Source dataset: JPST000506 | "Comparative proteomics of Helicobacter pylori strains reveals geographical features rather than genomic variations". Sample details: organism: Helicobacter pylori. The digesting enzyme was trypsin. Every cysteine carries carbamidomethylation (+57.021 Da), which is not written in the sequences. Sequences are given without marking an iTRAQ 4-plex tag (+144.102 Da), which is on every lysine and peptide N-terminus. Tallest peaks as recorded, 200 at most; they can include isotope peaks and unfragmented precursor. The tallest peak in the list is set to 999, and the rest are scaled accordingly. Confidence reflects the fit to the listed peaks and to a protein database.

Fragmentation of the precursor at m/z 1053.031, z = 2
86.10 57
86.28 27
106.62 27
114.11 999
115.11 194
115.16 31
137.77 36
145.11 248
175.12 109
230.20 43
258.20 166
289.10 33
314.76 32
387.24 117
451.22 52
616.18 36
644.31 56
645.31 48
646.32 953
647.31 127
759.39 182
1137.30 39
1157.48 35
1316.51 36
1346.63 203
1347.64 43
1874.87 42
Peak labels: immonium L/I at 86.10; tag reporter at 114.11; tag reporter at 115.11; y1 at 175.12; a1 at 230.20; b1 at 258.20; b2 at 387.24; y3 at 451.22; b5 at 646.32; b5 isotope at 647.31; b6 at 759.39; y11 at 1346.63; y11 isotope at 1347.64
Peptide candidates:
- LESGDLPLEEALNEFER, probability 90%
Molecular formula: C89[13C]3H145N22[15N]O33; Calculated monoisotopic mass: 2104.0446 Da; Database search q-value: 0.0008; Neutral mass: 2104.047 Da